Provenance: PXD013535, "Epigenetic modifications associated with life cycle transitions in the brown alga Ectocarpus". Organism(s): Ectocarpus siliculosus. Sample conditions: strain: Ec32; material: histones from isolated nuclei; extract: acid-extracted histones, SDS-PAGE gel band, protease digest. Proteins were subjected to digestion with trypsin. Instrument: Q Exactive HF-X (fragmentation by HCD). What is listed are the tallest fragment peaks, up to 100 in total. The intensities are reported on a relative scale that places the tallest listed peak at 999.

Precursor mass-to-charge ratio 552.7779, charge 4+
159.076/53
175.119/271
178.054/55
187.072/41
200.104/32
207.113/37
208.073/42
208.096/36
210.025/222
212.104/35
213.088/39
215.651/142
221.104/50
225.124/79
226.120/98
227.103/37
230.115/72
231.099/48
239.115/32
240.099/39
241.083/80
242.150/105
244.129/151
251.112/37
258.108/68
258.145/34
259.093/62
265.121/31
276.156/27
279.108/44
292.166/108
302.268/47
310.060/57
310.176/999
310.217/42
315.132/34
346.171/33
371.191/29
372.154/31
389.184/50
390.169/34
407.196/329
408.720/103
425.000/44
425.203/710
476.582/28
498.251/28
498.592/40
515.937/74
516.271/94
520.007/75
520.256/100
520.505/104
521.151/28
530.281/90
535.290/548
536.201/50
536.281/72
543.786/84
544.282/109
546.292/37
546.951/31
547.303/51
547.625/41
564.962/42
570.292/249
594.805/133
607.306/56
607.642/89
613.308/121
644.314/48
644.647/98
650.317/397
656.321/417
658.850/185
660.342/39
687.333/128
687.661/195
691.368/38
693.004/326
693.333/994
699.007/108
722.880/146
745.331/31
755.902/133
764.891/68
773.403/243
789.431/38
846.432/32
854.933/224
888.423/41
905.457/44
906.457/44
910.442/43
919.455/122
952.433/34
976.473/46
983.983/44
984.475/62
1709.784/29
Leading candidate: IQEEYTQKEKDREIQDR
How sure: 99%
Close rivals: none close
Modifications: none; Error: +0.3 ppm; Bonds covered: 11 of 16; Protein: Uncharacterized protein (Esi_0062_0090, D8LR53); Position in protein: 50-66; Precursor neutral mass: 2207.082 Da; Stretches of unproven order: K10-D11, R12-D16
Peak assignments: y1 at 175.119; y6^2 at 408.720; y8^2 at 530.281; y9^2 at 594.805; y10^2 at 658.850; y11^2 at 722.880; y12^2 at 773.403; y12^3 at 515.937; y13^2 at 854.933; y13^3 at 570.292; y14^2 at 919.455; y14^3 at 613.308; y15^2 at 983.983; y15^3 at 656.321; y16^3 at 699.007; b2 at 242.150; b3 at 371.191; y12-NH3^2 at 764.891; b2-NH3 at 225.124; y12^3 iso1 at 516.271